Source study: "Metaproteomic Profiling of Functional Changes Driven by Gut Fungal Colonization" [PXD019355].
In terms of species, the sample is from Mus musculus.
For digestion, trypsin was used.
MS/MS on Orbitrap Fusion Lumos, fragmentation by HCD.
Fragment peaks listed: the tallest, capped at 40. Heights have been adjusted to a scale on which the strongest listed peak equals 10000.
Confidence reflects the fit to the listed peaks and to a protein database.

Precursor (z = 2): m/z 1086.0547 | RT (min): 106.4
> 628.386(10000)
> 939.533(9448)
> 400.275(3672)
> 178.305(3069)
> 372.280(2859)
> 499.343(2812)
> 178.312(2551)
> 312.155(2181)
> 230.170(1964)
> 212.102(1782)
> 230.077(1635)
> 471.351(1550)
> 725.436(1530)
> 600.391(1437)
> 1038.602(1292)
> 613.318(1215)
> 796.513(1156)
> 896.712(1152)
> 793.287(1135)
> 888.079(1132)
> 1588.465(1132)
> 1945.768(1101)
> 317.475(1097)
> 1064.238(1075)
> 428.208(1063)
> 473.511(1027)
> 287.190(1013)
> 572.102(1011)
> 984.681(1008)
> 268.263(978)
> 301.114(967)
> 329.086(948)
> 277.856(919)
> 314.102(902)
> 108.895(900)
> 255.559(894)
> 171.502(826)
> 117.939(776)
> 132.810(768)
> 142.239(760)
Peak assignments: {"b1 +[+229.1629]-G": 287.19, "b2 +L": 400.28, "b3 +V": 499.34, "b4 +E": 628.39, "b5 +P": 725.44, "b7 +VD": 939.53, "b8 +V": 1038.60, "a2": 372.28, "a3": 471.35, "a4": 600.39, "int DN": 230.08, "int DNA": 301.11, "int PVD": 312.16, "tag ion": 230.17}
First choice: [+229.1629]-GLVEPVDVVDNADGTQTVN, probability 0.90
Explained intensity: 58%; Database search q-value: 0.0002; Source protein: Filamin-A (Flna, Q8BTM8); Species: Mus musculus; Peptide ends: one end was not made by the enzyme; Order taken from the database: V6-D7, V9-N19